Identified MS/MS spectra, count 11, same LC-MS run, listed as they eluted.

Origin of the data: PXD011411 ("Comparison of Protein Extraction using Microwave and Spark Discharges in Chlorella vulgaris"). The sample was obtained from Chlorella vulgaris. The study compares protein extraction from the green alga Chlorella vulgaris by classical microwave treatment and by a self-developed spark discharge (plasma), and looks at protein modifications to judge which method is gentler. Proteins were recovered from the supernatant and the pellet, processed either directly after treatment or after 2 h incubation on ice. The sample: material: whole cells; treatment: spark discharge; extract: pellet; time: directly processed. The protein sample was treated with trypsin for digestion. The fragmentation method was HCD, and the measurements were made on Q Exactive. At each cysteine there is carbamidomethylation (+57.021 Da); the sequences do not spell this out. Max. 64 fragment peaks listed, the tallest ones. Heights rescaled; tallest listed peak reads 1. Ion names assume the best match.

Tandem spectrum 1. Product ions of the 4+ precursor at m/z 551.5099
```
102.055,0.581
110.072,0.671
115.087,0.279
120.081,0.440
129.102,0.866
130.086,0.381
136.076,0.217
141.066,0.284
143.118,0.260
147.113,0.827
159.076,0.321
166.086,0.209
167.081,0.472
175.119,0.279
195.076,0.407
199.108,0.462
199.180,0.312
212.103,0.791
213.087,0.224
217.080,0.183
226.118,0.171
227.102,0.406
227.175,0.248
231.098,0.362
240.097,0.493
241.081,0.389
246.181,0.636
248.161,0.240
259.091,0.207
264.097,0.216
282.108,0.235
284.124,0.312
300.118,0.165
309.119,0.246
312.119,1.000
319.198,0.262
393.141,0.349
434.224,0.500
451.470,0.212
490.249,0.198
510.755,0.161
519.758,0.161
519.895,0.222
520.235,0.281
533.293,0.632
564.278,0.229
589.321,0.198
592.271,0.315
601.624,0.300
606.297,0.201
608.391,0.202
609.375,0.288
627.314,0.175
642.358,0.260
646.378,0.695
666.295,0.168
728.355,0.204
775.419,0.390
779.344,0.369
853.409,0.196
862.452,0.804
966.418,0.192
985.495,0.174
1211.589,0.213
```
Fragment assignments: 312.119 = b3-H2O; 129.102 = y1-H2O; 147.113 = y1; 110.072 = imm(H); 246.181 = y2; 102.055 = a1; 241.081 = b2-H2O; 130.086 = y1-NH3; 231.098 = a2; 592.271 = int. PEVEH; 601.624 = y16+++; 1211.589 = y11; 259.091 = b2; 728.355 = y6; 606.297 = y11++; 490.249 = y4; 853.409 = y15++; 627.314 = y5; 985.495 = y9
Putative peptide: EEAAPEVEHPESAVTHEDVK - almost certain
Chemical formula: C93H143N25O37
Bond coverage: 10 of 19
Species: Chlorella vulgaris
Measured neutral mass: 2202.010 Da

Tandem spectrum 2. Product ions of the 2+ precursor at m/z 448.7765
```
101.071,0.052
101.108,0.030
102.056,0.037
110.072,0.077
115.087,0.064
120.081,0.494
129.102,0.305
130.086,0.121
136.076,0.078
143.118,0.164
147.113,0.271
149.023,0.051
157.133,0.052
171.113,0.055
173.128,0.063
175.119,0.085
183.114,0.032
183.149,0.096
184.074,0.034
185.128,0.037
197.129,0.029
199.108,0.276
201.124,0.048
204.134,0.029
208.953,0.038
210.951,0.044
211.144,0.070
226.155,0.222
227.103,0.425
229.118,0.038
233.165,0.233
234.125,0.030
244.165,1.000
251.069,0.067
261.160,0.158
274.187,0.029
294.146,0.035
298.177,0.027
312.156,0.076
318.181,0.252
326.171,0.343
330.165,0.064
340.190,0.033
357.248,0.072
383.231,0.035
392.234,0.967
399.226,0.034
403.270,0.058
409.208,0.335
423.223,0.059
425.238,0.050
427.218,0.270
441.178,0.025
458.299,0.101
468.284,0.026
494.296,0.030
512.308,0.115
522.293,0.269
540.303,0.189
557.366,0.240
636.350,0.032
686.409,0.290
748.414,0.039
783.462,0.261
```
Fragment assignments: 244.165 = y2; 392.234 = y7++; 227.103 = int. PE; 326.171 = int. PEV; 129.102 = y1-H2O; 686.409 = y6; 199.108 = int. PE-CO; 147.113 = y1; 427.218 = int. PEVT; 522.293 = b5-H2O; 783.462 = y7; 557.366 = y5; 226.155 = y2-H2O; 540.303 = b5; 130.086 = y1-NH3; 512.308 = a5; 458.299 = y4; 183.149 = a2; 312.156 = int. EVT-H2O; 357.248 = y3; 211.144 = b2; 330.165 = int. EVT; 173.128 = int. VT-CO; 201.124 = int. VT; 229.118 = int. EV; 102.056 = imm(E); 383.231 = y7-H2O++; 340.190 = b3; 183.114 = int. VT-H2O; 101.108 = imm(K)
Putative peptide: IPEVTIPK - almost certain
Chemical formula: C42H73N9O12
Bond coverage: 7 of 7
Species: Chlorella vulgaris
Measured neutral mass: 895.538 Da

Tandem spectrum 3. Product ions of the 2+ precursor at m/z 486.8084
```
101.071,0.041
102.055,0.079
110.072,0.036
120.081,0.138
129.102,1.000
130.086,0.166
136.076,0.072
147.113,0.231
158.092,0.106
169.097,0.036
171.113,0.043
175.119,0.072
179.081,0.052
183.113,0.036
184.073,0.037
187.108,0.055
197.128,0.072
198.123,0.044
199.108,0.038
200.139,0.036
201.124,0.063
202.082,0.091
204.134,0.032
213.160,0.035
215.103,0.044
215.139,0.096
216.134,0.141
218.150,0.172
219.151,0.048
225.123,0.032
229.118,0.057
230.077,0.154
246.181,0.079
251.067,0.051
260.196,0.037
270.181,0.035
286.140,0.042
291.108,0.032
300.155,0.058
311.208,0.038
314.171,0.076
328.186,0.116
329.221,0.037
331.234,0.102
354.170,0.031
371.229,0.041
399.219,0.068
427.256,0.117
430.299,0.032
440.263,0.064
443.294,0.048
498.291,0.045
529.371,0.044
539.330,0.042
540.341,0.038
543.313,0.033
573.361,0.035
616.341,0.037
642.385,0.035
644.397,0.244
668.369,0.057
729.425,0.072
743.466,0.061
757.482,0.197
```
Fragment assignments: 129.102 = y1-H2O; 644.397 = y6; 147.113 = y1; 757.482 = y7; 218.150 = y2; 130.086 = y1-NH3; 216.134 = b2; 427.256 = int. LDVV; 328.186 = int. LDV; 331.234 = y3; 314.171 = int. DVV; 201.124 = y2-NH3; 219.151 = y2 isotope; 443.294 = y8++; 529.371 = y5; 198.123 = b2-H2O; 311.208 = b3-H2O; 199.108 = b2-NH3; 329.221 = b3; 200.139 = y2-H2O; 642.385 = b6; 543.313 = b5; 430.299 = y4
Putative peptide: SKLDVVIAK - almost certain
Chemical formula: C44H81N11O13
Bond coverage: 8 of 8
Species: Chlorella vulgaris
Measured neutral mass: 971.602 Da

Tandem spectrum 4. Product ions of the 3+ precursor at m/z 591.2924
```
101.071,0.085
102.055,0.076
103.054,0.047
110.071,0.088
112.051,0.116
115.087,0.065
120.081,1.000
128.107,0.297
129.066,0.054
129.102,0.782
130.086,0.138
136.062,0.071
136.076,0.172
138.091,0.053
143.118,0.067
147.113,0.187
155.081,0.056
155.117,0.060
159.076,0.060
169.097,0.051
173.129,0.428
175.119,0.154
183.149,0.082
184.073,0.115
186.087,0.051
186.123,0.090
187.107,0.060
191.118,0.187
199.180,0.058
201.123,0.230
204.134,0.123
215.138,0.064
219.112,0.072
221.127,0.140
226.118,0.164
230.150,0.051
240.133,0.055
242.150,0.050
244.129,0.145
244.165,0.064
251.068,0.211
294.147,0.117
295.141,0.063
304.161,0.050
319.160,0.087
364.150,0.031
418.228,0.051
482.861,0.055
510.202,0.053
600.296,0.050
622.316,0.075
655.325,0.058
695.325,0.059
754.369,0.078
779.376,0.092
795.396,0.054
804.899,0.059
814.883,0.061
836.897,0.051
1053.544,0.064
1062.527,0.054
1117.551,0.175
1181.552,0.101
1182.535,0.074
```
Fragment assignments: 120.081 = imm(F); 129.102 = y1-H2O; 173.129 = a2; 201.123 = b2; 147.113 = y1; 1117.551 = y10-CH4SO; 130.086 = y1-NH3; 294.147 = y2; 1181.552 = y10; 622.316 = y5; 804.899 = y14-CH4SO++; 655.325 = y11++; 836.897 = y14++; 230.150 = y2-CH4SO; 364.150 = int. TFD
Putative peptide: VTFDKPSM[Oxidation]DLNTLM[Oxidation]K - almost certain
Chemical formula: C76H126N18O26S2
Bond coverage: 7 of 14
Species: Chlorella vulgaris
Measured neutral mass: 1770.855 Da

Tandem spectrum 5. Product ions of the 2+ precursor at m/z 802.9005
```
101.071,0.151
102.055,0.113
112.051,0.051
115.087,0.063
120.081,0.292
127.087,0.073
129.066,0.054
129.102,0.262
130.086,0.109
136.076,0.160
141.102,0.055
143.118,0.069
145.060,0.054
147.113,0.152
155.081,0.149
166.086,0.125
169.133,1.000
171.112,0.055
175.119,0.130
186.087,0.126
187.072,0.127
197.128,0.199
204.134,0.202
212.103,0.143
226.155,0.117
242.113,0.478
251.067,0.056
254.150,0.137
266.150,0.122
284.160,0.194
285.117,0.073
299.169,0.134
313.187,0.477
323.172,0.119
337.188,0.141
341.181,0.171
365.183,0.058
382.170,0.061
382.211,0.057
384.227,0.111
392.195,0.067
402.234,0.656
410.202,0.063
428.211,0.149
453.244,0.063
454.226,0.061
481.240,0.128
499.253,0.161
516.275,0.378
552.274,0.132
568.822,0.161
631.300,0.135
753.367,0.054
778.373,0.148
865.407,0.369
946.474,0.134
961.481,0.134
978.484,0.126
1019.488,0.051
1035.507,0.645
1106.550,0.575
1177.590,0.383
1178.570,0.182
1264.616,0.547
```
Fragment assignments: 169.133 = int. PV-CO; 402.234 = y4; 1035.507 = y10; 1106.550 = y11; 1264.616 = y13; 242.113 = b3; 313.187 = a4; 1177.590 = y12; 516.275 = y5; 865.407 = y8; 120.081 = imm(F); 129.102 = y1-H2O; 204.134 = y2; 197.128 = int. PV; 284.160 = int. PVS; 341.181 = b4; 499.253 = b6; 147.113 = y1; 101.071 = int. AG-CO; 155.081 = int. GP; 428.211 = b5; 778.373 = y7; 212.103 = int. NP; 254.150 = int. GPV; 631.300 = y6; 552.274 = b7-H2O; 481.240 = b6-H2O; 978.484 = y9; 266.150 = int. PVS-H2O; 323.172 = b4-H2O; 384.227 = y4-H2O; 130.086 = y1-NH3; 127.087 = int. GP-CO; 143.118 = int. GL-CO; 410.202 = b5-H2O; 171.112 = int. GL; 145.060 = b2; 129.066 = int. AG
Putative peptide: SGPVSAAGLSFDNPTGK - almost certain
Chemical formula: C69H109N19O25
Bond coverage: 14 of 16
Species: Chlorella vulgaris
Measured neutral mass: 1603.786 Da

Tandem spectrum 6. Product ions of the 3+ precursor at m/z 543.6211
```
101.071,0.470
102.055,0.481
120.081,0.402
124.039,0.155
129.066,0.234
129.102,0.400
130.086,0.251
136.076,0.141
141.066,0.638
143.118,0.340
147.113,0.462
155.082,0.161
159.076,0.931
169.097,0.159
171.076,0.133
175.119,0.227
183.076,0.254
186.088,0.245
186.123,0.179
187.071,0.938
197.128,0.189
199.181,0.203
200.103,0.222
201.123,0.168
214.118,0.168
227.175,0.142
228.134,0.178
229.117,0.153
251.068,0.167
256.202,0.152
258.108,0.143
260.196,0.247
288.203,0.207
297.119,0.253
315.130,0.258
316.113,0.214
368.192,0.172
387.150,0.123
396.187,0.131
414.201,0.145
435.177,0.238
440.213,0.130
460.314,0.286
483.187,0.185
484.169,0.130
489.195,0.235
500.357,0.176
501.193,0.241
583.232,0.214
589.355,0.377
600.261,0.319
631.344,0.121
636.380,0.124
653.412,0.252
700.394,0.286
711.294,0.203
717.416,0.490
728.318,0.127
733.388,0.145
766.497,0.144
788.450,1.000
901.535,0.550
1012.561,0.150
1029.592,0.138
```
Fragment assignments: 788.450 = y7; 187.071 = b2; 159.076 = a2; 901.535 = y8; 717.416 = y6; 102.055 = imm(E); 101.071 = imm(Q); 147.113 = y1; 129.102 = y1-H2O; 589.355 = y5; 600.261 = b6; 460.314 = y4; 315.130 = int. EAN; 297.119 = int. EAN-H2O; 130.086 = y1-NH3; 260.196 = y2; 186.088 = int. AN; 501.193 = b5; 200.103 = int. AQ; 316.113 = b3; 583.232 = b6-NH3; 199.181 = int. LL-CO; 711.294 = b7-NH3; 483.187 = b5-H2O; 186.123 = int. NV-CO; 228.134 = int. VQ; 214.118 = int. NV; 201.123 = int. SL; 1012.561 = y9-NH3; 414.201 = int. EANV; 258.108 = int. QE; 227.175 = int. LL; 1029.592 = y9; 484.169 = b5-NH3; 728.318 = b7; 387.150 = b4
Putative peptide: GEEANVQIAQESLLK - almost certain
Chemical formula: C69H117N19O26
Bond coverage: 12 of 14
Species: Chlorella vulgaris
Measured neutral mass: 1627.841 Da

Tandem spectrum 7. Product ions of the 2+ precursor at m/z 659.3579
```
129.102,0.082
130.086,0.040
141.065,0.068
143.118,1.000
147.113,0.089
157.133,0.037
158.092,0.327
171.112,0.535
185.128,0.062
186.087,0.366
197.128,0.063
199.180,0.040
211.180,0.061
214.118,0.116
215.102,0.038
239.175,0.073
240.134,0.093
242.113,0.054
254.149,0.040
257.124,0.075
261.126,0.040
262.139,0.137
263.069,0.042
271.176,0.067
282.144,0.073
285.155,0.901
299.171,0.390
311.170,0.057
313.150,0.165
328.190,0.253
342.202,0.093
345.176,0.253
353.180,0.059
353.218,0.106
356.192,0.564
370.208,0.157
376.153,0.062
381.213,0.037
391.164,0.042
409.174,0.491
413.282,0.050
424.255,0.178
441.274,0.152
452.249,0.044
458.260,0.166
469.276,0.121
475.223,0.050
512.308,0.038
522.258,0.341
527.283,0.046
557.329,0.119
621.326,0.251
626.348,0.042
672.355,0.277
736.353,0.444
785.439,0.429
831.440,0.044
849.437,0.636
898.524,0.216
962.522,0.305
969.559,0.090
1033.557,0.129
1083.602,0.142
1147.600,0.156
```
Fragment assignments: 143.118 = a2; 285.155 = b3; 849.437 = y7; 356.192 = b4; 171.112 = b2; 409.174 = y3; 736.353 = y6; 785.439 = y7-CH4SO; 299.171 = int. NAL; 186.087 = int. NA; 522.258 = y4; 158.092 = int. NA-CO; 962.522 = y8; 672.355 = y6-CH4SO; 345.176 = y3-CH4SO; 621.326 = y5; 898.524 = y8-CH4SO; 458.260 = y4-CH4SO; 1147.600 = y10; 1083.602 = y10-CH4SO; 262.139 = y2; 1033.557 = y9; 469.276 = b5; 557.329 = y5-CH4SO; 214.118 = int. VN; 342.202 = int. LLD; 969.559 = y9-CH4SO; 147.113 = y1; 129.102 = y1-H2O; 376.153 = int. IM[Oxidation]D; 185.128 = int. AL; 475.223 = int. DVIM[Oxidation]; 452.249 = b5-NH3; 391.164 = y3-H2O; 263.069 = int. M[Oxidation]D; 261.126 = int. IM[Oxidation]; 130.086 = y1-NH3; 215.102 = int. DV; 157.133 = int. AL-CO
Putative peptide: AVNALLDVIM[Oxidation]DK - almost certain
Chemical formula: C57H100N14O19S
Bond coverage: 10 of 11
Species: Chlorella vulgaris
Measured neutral mass: 1316.701 Da

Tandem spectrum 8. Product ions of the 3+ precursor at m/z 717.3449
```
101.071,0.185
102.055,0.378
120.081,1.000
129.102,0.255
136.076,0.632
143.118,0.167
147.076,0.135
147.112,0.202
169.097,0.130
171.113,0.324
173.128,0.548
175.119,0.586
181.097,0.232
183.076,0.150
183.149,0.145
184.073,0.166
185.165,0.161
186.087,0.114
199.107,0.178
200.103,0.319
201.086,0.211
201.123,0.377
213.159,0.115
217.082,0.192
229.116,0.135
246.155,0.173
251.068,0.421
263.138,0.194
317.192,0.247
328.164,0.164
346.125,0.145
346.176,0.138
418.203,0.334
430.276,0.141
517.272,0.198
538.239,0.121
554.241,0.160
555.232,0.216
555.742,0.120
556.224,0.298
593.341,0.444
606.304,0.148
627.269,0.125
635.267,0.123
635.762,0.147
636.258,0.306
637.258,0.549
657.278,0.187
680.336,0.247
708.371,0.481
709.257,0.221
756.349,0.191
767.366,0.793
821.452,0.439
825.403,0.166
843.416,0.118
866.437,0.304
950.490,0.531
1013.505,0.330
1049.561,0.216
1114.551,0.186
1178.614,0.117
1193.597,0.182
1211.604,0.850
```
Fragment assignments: 136.076 = imm(Y); 175.119 = y1; 950.490 = y8; 708.371 = y6; 593.341 = y5; 821.452 = y7; 102.055 = imm(E); 200.103 = b2; 317.192 = y3; 1049.561 = y9; 756.349 = b8; 657.278 = b7; 101.071 = imm(Q); 246.155 = y2; 183.076 = b2-NH3; 346.125 = int. SEE; 430.276 = y4; 346.176 = y6-NH3++; 1178.614 = y10
Putative peptide: AQADAEAVSEEVELDYLAAR - almost certain
Chemical formula: C91H144N24O36
Bond coverage: 13 of 19
Species: Chlorella vulgaris
Measured neutral mass: 2149.013 Da

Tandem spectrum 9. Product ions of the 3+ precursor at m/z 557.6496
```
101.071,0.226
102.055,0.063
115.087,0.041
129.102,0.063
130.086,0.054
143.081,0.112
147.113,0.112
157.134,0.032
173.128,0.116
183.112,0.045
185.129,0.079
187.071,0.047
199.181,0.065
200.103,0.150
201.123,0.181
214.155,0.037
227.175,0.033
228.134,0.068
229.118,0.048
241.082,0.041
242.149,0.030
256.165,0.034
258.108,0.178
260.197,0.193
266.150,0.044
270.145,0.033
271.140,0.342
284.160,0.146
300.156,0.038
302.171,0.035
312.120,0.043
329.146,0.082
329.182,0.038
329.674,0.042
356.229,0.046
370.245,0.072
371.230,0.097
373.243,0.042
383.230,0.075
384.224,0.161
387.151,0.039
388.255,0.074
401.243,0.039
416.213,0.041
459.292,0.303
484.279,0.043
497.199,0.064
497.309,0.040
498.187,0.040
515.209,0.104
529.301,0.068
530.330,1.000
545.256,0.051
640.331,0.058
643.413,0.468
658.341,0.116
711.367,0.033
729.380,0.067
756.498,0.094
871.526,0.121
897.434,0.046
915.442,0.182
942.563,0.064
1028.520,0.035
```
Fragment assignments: 530.330 = y5; 643.413 = y6; 271.140 = int. AAQ; 459.292 = y4; 101.071 = imm(Q); 260.197 = y2; 915.442 = b9; 201.123 = b2; 258.108 = int. QE; 384.224 = int. IAAQ; 200.103 = int. AQ; 284.160 = b3-H2O; 871.526 = y8; 173.128 = a2; 658.341 = b6; 143.081 = int. AA; 147.113 = y1; 371.230 = y3-NH3; 756.498 = y7; 329.146 = int. QEA; 185.129 = int. IA; 383.230 = b4-H2O; 388.255 = y3; 370.245 = y3-H2O; 529.301 = b5; 228.134 = int. VQ; 729.380 = b7; 199.181 = int. LI-CO; 942.563 = y9; 102.055 = imm(E); 129.102 = y1-H2O; 640.331 = b6-H2O; 130.086 = y1-NH3; 229.118 = int. DL; 187.071 = int. AD; 897.434 = b9-H2O; 183.112 = b2-H2O; 373.243 = a4; 115.087 = int. AA-CO; 416.213 = int. STVQ; 401.243 = b4; 387.151 = int. EAAD; 300.156 = int. ADL; 329.182 = int. TVQ; 214.155 = int. QI-CO; 302.171 = b3; 1028.520 = b10; 256.165 = int. IAA; 227.175 = int. LI; 711.367 = b7-H2O; 157.134 = int. IA-CO; 242.149 = int. QI
Putative peptide: ISTVQEAADLIAAQIK - almost certain
Chemical formula: C73H127N19O25
Bond coverage: 14 of 15
Species: Chlorella vulgaris
Measured neutral mass: 1669.927 Da

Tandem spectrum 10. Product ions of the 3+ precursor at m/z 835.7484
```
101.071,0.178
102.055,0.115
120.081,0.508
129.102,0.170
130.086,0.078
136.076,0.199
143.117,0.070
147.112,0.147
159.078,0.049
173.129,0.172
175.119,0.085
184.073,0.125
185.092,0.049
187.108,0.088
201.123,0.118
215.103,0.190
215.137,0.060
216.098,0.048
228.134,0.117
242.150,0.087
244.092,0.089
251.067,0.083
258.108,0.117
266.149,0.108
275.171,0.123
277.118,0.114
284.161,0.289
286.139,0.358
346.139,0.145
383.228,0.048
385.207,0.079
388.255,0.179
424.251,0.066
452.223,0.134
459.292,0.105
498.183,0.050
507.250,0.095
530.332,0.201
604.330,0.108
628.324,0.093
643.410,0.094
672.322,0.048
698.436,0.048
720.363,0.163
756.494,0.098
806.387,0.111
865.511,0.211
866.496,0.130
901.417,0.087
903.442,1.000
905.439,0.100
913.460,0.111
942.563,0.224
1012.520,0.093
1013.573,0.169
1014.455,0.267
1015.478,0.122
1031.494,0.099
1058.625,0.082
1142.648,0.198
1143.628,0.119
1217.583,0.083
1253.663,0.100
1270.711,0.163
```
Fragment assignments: 903.442 = y9; 120.081 = imm(F); 286.139 = b3; 215.103 = b2; 388.255 = y4; 101.071 = imm(Q); 129.102 = y1-H2O; 147.112 = y1; 452.223 = y9++; 275.171 = y3; 201.123 = y2-NH3; 228.134 = int. VQ; 102.055 = imm(E); 277.118 = int. FE; 806.387 = y8; 913.460 = b10; 604.330 = y6; 1031.494 = y10; 507.250 = y10-H2O++; 1012.520 = b11; 187.108 = a2; 242.150 = int. IAG; 385.207 = b4; 130.086 = y1-NH3; 159.078 = int. TG; 185.092 = int. PS; 672.322 = b7
Putative peptide: VDAVTGEIAGVFESVQPSDTDLGAK - almost certain
Chemical formula: C108H173N27O41
Bond coverage: 13 of 24
Species: Chlorella vulgaris
Measured neutral mass: 2504.223 Da
Likely also present: ISTVQEAADLIAAQIK, 2+, precursor 835.97. Ions: 459.292 = y4; 530.332 = y5; 643.410 = y6; 756.494 = y7; 942.563 = y9

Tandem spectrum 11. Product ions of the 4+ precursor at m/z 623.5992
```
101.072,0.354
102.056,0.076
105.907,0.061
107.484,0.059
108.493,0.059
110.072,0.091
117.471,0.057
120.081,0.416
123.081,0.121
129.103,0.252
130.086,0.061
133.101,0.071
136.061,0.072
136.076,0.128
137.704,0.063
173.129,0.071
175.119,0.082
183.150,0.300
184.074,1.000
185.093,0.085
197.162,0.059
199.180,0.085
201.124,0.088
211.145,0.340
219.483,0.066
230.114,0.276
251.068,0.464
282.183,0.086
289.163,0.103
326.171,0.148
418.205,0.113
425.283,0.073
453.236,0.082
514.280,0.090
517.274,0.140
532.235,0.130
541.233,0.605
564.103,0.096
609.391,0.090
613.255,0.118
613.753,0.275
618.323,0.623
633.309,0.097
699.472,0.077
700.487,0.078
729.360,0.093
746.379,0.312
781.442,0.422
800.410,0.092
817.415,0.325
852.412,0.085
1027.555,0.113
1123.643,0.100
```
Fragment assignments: 618.323 = y5; 781.442 = b8; 101.072 = imm(Q); 211.145 = b2; 817.415 = y7; 746.379 = y6; 183.150 = a2; 326.171 = int. IDP; 517.274 = y4; 418.205 = y3; 1027.555 = y9; 289.163 = y2; 1123.643 = b11; 729.360 = y6-NH3; 609.391 = b6; 514.280 = y9++; 282.183 = int. PLA; 175.119 = y1; 102.056 = imm(E)
Putative peptide: LPLVSVGDITQIIDPLAQTVENR - almost certain
Chemical formula: C110H187N29O36
Bond coverage: 12 of 22
Species: Chlorella vulgaris
Measured neutral mass: 2490.368 Da